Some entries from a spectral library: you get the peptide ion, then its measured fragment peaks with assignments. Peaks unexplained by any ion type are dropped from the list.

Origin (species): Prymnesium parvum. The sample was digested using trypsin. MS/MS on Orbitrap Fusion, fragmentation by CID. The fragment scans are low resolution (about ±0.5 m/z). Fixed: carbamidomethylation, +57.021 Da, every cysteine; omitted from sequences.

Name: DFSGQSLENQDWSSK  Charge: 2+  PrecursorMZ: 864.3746
[993.4, 100] [y8]
[1193.6, 96] [y10]
[622.3, 68] [y5 or b6]
[855.4, 64] [precursor-H2O++]
[1106.4, 56] [y9]
[733.3, 48] [y13++ or y6-NH3]
[1407.6, 42] [b12]
[507.2, 36] [y4]
[750.4, 34] [y6]
[735.4, 30] [b7]
[535.3, 26] [b5]
[321.2, 23] [y3]
[978.4, 19] [b9]
[689.8, 18] [y12++]
[950.5, 17] [a9]
[717.3, 16] [b7-H2O]
[1089.5, 15] [b10-NH3 or y9-NH3]
Confidence: near certain

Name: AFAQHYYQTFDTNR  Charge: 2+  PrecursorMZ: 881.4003
[1044.5, 100] [y8]
[1207.6, 58] [y9]
[718.4, 48] [b6]
[863.3, 47] [b7-H2O]
[871.9, 44] [precursor-H2O++]
[753.5, 37] [y6]
[1372.5, 35] [b11]
[390.2, 30] [y3]
[1344.7, 26] [y10]
[555.3, 20] [b5]
[652.3, 18] [y5]
[672.8, 17] [y10++]
[537.3, 16] [b5-H2O]
[846.2, 16] [y13++]
[853.4, 15] [a7]
[1092.5, 14] [b9-H2O]
[772.3, 13] [y12++]
Confidence: near certain

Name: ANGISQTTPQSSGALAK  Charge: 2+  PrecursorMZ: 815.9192
[806.8, 100] [precursor-H2O++]
[858.4, 74] [y9]
[1275.7, 52] [y13]
[959.5, 51] [y10]
[1060.6, 49] [y11]
[402.4, 19] [y4]
[1188.6, 18] [y12]
[633.5, 17] [y7]
[654.4, 17] [b7-H2O]
[755.3, 14] [b8-H2O]
[243.1, 14] [b3]
Confidence: near certain

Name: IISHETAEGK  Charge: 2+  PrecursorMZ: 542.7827
[858.4, 100] [y8]
[429.7, 70] [y8++]
[534.3, 47] [precursor-H2O++]
[859.4, 44] [y8 isotope]
[199.1, 34] [a2]
[881.5, 33] [b8]
[204.2, 28] [y2]
[315.2, 26] [y3-H2O]
[486.2, 23] [y9++]
[227.3, 22] [b2]
[634.2, 18] [y6]
[333.2, 17] [y3]
[244.2, 15] [y5-H2O++]
[505.2, 11] [y5]
[771.4, 10] [y7]
[209.2, 9] [b2-H2O]
Confidence: near certain